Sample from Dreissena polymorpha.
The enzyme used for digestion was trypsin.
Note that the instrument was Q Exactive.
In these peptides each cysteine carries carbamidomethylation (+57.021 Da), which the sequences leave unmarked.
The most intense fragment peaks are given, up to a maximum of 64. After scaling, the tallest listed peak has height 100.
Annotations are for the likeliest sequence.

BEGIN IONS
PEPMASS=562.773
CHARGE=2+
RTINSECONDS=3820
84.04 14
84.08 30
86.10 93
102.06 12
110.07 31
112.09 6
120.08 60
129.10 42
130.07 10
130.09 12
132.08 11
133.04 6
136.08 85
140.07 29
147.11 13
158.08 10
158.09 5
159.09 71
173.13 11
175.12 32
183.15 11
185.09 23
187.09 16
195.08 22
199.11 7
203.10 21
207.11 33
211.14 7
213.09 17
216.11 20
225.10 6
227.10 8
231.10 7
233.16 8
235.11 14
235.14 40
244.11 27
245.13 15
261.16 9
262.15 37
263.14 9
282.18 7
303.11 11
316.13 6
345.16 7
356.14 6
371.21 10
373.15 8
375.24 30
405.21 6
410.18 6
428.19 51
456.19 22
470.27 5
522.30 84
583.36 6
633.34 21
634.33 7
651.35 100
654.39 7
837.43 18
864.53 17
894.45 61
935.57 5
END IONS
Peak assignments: 175.12 [y1], 262.15 [y2], 375.24 [y3], 522.30 [y4], 651.35 [y5], 837.43 [y6], 894.45 [y7], 231.10 [b2], 158.09 [y1-NH3], 245.13 [y2-NH3], 633.34 [y5-H2O], 634.33 [y5-NH3], 213.09 [b2-H2O], 456.19 [b4-H2O], 102.06 [a1], 203.10 [a2], 216.11 [int(GW-CO)], 244.11 [int(GW)], 316.13 [int(WE)], 345.16 [int(TGW)], 373.15 [int(GWE)], 84.04 [imm E-H2O], 86.10 [imm L/I], 112.09 [imm R-NH3], 120.08 [imm F], 159.09 [imm W]
Assignment: ETGWEFISR
Certainty: confident
Mods: none
Matched intensity: 56%
Bond coverage: 7 of 8
Measured neutral mass: 1123.531 Da
Order taken from the database: E1-T2